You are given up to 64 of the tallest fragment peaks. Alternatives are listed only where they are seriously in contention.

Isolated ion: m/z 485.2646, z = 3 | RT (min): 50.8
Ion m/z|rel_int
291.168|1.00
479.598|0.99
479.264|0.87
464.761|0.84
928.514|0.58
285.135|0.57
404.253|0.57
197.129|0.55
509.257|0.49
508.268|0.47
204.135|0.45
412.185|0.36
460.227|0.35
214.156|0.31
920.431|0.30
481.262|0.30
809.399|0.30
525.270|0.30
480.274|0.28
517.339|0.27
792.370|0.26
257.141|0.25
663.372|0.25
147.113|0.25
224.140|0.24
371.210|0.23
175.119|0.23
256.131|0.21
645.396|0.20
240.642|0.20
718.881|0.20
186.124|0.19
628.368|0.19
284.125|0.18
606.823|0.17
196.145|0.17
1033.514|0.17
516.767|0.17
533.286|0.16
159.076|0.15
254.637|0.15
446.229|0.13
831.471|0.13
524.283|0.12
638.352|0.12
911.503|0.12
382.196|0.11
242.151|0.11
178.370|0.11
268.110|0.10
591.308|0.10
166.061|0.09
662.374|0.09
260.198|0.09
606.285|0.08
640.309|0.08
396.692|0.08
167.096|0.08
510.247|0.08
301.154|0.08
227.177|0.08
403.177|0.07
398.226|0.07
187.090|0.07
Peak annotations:
mz,ion
147.11,y1
204.14,y2
291.17,y3
404.25,y4
517.34,y5
645.40,y6
928.51,y8
464.76,y8 2+
533.29,y9 2+
606.82,y10 2+
663.37,y11 2+
242.15,b2
809.40,b6
186.12,y2-H2O
628.37,y6-NH3
524.28,y9-H2O 2+
224.14,b2-H2O
371.21,b3-H2O
508.27,b4-H2O
509.26,b4-NH3
254.64,b4-H2O 2+
792.37,b6-NH3
396.69,b6-NH3 2+
920.43,b7-NH3
460.23,b7-H2O 2+
1033.51,b8-NH3
516.77,b8-H2O 2+
214.16,a2
479.26,prec-H2O 3+
227.18,int. LI
256.13,int. PE(+57.02)-CO
257.14,int. FH-CO
284.13,int. PE(+57.02)
285.14,int. FH
412.19,int. PE(+57.02)Q
525.27,int. PE(+57.02)QL
638.35,int. PE(+57.02)QLI
479.60,prec-H2O 3+ iso1
Candidates, best first: {"QLFHPE(+57.02)QLISGK": 0.75}

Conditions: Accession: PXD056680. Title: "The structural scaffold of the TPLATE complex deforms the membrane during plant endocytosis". This sample is of Arabidopsis thaliana origin. Digest: trypsin.